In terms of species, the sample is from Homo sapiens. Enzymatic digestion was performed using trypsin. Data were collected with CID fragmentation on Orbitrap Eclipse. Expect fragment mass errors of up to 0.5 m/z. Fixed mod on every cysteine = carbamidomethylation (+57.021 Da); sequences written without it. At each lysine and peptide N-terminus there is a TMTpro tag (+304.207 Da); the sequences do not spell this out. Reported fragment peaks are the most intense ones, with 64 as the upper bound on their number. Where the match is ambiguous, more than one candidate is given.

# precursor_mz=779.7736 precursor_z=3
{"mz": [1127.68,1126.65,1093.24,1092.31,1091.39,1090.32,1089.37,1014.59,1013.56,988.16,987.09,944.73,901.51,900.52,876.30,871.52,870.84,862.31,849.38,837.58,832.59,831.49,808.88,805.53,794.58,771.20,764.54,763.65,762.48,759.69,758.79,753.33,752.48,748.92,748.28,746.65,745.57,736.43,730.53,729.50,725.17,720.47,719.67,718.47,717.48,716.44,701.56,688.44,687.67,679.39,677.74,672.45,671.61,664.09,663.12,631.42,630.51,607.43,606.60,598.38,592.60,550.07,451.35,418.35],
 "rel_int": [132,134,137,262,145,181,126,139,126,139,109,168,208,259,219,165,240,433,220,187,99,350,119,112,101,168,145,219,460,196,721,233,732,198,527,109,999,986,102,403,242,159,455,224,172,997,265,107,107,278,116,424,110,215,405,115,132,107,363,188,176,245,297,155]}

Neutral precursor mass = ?
Neutral mass: 2336.299 Da; formula: (m/z − 1.00728) × 3.

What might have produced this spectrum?
1. QVGQPM[Oxidation]HIIIGNMFK (almost certain)

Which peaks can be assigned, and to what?
451.35 y1 +K | 598.38 y2 +F | 729.50 y3 +M | 900.52 y5 +GN | 1013.56 y6 +I | 1126.65 y7 +I | 762.48 y10^2+ +M[Oxidation]HI | 550.07 b7^2+ | 606.60 b8^2+ +I | 663.12 b9^2+ +I | 719.67 b10^2+ +I | 748.28 b11^2+ +G | 870.84 b13^2+ +NM | 730.53 y3 M+1

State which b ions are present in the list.
b7, b8, b9, b10, b11 and b13.

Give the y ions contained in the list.
y1, y2, y3, y5, y6, y7 and y10.

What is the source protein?
Aryl-hydrocarbon-interacting protein-like 1 (AIPL1, Q9NZN9), residues 54 to 68.